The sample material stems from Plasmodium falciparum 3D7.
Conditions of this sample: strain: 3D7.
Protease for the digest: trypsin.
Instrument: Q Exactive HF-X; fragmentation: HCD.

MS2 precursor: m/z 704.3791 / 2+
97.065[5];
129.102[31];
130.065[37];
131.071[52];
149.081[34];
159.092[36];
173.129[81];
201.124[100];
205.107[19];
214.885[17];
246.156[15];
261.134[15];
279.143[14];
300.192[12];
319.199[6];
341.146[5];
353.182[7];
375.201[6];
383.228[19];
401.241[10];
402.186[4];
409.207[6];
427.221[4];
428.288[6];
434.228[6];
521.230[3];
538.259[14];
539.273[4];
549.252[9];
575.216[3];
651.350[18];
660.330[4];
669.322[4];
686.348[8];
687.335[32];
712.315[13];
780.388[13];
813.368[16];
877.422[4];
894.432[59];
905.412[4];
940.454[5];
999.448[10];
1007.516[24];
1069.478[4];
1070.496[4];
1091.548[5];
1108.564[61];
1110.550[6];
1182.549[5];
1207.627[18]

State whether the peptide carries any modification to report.
Nope.

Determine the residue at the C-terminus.
Arginine, symbol R.

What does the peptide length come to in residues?
Residues: 12.

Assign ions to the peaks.
246.156: y2
375.201: y3
538.259: y4
651.350: y5
780.388: y6
894.432: y7
1007.516: y8
1108.564: y9
1207.627: y10
201.124: b2
300.192: b3
401.241: b4
383.228: b4-H2O
173.129: a2

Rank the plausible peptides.
SLVTINELYEAR (prob. 99%)

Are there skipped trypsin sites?
Count: 0.